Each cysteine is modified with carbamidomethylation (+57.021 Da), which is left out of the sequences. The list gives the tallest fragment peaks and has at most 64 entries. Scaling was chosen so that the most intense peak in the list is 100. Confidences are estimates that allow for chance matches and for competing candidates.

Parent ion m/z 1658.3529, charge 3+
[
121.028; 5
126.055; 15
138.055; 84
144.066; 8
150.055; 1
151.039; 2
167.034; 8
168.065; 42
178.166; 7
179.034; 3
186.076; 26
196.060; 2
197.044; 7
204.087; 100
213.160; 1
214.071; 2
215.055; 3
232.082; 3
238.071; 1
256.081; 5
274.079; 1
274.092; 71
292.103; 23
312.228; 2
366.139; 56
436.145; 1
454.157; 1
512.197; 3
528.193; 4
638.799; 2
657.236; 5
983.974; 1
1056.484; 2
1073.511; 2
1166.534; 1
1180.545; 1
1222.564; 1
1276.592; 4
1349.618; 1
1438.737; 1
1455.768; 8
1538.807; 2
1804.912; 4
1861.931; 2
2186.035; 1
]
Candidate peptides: {"VLVAPPSEEANTTK, glycosylated (about 3517 Da of glycan, composition uncertain)": "90%"}
Neutral mass: 4972.037 Da
Peak identities: oxonium HexNAc fragment = 138.055, oxonium HexNAc fragment = 144.066, oxonium HexNAc-2H2O = 168.065, oxonium HexNAc-H2O = 186.076, oxonium HexNAc = 204.087, b2 = 213.160, oxonium NeuAc-H2O = 274.092, oxonium NeuAc = 292.103, b3 = 312.228, oxonium HexHexNAc = 366.139, oxonium Hex2HexNAc = 528.193, oxonium HexHexNAcNeuAc = 657.236, y10-17 = 1056.484, y10 = 1073.511, Y0 = 1455.768, Y2 = 1861.931, Y4 = 2186.035

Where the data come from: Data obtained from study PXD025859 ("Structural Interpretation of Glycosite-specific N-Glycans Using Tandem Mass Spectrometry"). The enzyme used for digestion was trypsin. Instrument used: Orbitrap Fusion Lumos. Fragmentation used: HCD.